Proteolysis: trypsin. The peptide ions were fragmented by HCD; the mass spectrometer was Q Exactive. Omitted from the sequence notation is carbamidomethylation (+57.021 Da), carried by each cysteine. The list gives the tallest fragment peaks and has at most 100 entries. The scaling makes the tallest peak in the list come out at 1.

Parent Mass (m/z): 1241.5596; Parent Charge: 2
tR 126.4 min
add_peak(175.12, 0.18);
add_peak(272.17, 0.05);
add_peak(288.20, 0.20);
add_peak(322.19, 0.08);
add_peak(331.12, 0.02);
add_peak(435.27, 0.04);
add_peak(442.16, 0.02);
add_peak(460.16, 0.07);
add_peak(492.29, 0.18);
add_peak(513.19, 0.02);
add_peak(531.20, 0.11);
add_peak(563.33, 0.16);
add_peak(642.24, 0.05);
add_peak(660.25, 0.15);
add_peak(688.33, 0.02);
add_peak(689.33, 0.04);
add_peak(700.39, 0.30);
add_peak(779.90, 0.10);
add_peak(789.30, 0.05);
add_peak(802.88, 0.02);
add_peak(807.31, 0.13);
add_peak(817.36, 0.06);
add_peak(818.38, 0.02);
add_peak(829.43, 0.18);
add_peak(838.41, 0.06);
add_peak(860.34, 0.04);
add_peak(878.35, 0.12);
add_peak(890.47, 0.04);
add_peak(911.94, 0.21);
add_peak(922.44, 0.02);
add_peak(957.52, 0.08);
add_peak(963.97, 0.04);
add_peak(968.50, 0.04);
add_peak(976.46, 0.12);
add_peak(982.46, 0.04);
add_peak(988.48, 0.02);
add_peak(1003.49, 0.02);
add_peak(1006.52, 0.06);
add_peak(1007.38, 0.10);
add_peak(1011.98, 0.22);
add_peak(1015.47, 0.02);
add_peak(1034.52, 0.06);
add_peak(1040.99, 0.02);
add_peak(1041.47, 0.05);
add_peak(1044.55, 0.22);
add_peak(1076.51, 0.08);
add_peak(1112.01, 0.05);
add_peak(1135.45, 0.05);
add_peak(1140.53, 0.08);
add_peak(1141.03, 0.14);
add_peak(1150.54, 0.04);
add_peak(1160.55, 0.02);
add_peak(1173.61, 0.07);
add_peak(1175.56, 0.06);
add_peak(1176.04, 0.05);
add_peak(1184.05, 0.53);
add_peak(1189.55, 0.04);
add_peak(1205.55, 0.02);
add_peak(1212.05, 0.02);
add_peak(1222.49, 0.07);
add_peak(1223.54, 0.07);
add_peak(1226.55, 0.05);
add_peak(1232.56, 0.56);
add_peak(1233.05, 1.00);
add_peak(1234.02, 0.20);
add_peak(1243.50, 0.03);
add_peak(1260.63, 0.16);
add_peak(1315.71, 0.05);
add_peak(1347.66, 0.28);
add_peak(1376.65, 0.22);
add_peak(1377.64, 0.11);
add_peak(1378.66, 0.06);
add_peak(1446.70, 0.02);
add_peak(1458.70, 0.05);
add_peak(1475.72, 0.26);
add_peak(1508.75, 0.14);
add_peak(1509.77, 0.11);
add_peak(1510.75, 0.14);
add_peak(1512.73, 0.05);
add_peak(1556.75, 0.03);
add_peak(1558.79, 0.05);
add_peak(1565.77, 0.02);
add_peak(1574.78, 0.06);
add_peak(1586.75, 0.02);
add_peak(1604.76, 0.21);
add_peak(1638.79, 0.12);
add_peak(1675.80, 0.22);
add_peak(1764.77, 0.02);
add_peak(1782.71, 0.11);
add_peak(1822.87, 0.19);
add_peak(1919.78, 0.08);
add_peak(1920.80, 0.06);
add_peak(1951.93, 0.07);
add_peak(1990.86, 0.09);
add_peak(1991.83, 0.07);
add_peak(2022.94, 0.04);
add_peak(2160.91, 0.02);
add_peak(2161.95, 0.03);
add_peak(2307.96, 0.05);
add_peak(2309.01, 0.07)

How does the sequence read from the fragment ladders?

In neutral form, the 2+ precursor at m/z 1241.5596 has a mass of 2481.105 Da.

Stepping through the y ions from the C-terminus, beginning from water plus a proton (19.018):
y1 175.12: +156.10 = R
y2 322.19: +147.07 = F
y3 435.27: +113.08 = L/I
y4 492.29: +57.02 = G
y5 563.33: +71.04 = A
y6 700.39: +137.06 = H
y7 829.43: +129.04 = E
y8 957.52: +128.09 = K
y9 1044.55: +87.03 = S
y10 1173.61: +129.06 = E
y11 1260.63: +87.02 = S
y12 1347.66: +87.03 = S
y13 1475.72: +128.06 = Q
y14 1604.76: +129.04 = E
y15 1675.80: +71.04 = A
y16 1822.87: +147.07 = F
y18 2022.94: +200.07 = a gap that may be A + E (this step gives no order)
From the last y ion to the intact peptide (MH+): 459.17 = a stretch of undetermined residues

b ions, from the N-terminus, starting at a proton (1.007):
b? 331.12: +330.11 = a stretch of undetermined residues
b? 460.16: +129.04 = E
b? 531.20: +71.04 = A
b? 660.25: +129.05 = E
b? 807.31: +147.06 = F
b? 878.35: +71.04 = A
b? 1007.38: +129.03 = E
b? 1135.45: +128.07 = Q
b? 1222.49: +87.04 = S
b? 1919.78: +697.29 = a stretch of undetermined residues
b? 2160.91: +241.13 = a gap that may be L/I + Q (this step gives no order)
b? 2307.96: +147.05 = F
Spacing between the final b ion and MH+ minus water: 156.14 = R

These steps get as far as [330.11 Da]EAEFAEQSSESKEHAGLFR, leaving the gaps open. Each L may be isoleucine.

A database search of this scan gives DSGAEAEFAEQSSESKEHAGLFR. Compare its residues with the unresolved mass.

330.11: DSGA, 330.118 by calculation
The peptide's calculated mass is 2481.104 Da.

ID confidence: 99%
Matched peaks: 175.12 -> y_1; 322.19 -> y_2; 331.12 -> b_4; 435.27 -> y_3; 442.16 -> b_5-H2O; 460.16 -> b_5; 492.29 -> y_4; 513.19 -> b_6-H2O; 531.20 -> b_6; 563.33 -> y_5; 642.24 -> b_7-H2O; 660.25 -> b_7; 700.39 -> y_6; 789.30 -> b_8-H2O; 802.88 -> y_14²⁺; 807.31 -> b_8; 829.43 -> y_7; 838.41 -> y_15²⁺; 860.34 -> b_9-H2O; 878.35 -> b_9; 911.94 -> y_16²⁺; 957.52 -> y_8; 976.46 -> y_17²⁺; 1007.38 -> b_10; 1011.98 -> y_18²⁺; 1044.55 -> y_9; 1076.51 -> y_19²⁺; 1112.01 -> y_20²⁺; 1135.45 -> b_11; 1140.53 -> y_21²⁺; 1141.03 -> y_21²⁺ 13C; 1173.61 -> y_10; 1184.05 -> y_22²⁺; 1222.49 -> b_12; 1232.56 -> p-H2O²⁺; 1233.05 -> p-NH3²⁺; 1260.63 -> y_11; 1347.66 -> y_12; 1458.70 -> y_13-NH3; 1475.72 -> y_13; 1586.75 -> y_14-H2O; 1604.76 -> y_14; 1675.80 -> y_15; 1782.71 -> b_17; 1822.87 -> y_16; 1919.78 -> b_18; 1951.93 -> y_17; 2022.94 -> y_18; 2160.91 -> b_21; 2307.96 -> b_22